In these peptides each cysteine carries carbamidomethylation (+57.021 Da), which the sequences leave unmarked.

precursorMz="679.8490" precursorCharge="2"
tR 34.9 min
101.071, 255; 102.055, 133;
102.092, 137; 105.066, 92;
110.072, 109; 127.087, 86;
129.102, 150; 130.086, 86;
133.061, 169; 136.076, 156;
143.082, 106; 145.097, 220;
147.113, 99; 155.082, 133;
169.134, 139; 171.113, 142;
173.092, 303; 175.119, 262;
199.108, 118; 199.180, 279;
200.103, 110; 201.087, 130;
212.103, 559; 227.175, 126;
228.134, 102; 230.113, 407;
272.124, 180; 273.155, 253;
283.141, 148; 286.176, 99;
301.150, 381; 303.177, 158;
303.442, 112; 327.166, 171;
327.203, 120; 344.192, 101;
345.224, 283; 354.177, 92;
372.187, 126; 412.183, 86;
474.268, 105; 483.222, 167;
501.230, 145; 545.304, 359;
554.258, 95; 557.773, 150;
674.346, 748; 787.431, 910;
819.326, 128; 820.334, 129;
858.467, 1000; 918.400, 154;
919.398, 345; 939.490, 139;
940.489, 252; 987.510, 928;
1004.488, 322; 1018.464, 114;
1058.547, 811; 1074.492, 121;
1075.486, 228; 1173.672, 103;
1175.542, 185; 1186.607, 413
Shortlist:
- ATGAAEAIEAEGLR, probability 0.99
Chemical formula: C56H95N17O22
Theoretical neutral mass: 1357.6838 Da
Mass error: -0.2 ppm
Explained intensity: 65%
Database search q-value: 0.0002
Species: Mycobacterium tuberculosis
Peak identities: 102.055 imm. E | 143.082 int(AA) | 145.097 a2 | 155.082 b2-H2O | 171.113 int(GL) | 173.092 b2 | 175.119 y1 | 200.103 int(GAA) | 201.087 int(AE) | 212.103 b3-H2O | 230.113 b3 | 272.124 int(AAE) | 273.155 a4 | 283.141 b4-H2O | 301.150 b4 | 344.192 a5 | 345.224 y3 | 354.177 b5-H2O | 372.187 b5 | 474.268 y4 | 483.222 b6-H2O | 501.230 b6 | 545.304 y5 | 554.258 b7-H2O | 674.346 y6 | 787.431 y7 | 858.467 y8 | 987.510 y9 | 1058.547 y10 | 1186.607 y12

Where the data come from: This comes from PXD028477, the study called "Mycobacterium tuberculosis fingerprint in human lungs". Organisms in this study: Homo sapiens and Mycobacterium tuberculosis H37Rv. Proof-of-concept study testing whether pulmonary tuberculosis can be diagnosed from exhaled breath condensate (EBC) by detecting Mycobacterium tuberculosis lipids, lipoarabinomannan and proteins. Label-free proteomics compared individual EBCs from smear-positive adult TB patients and culture- or smear-positive children with healthy adults, healthy children and adults with bacterial pneumonia, and followed some children during anti-TB treatment. Sample conditions: material: exhaled breath condensate; extract: total protein, trypsin digest. The protease used was trypsin. The data come from Q Exactive HF-X.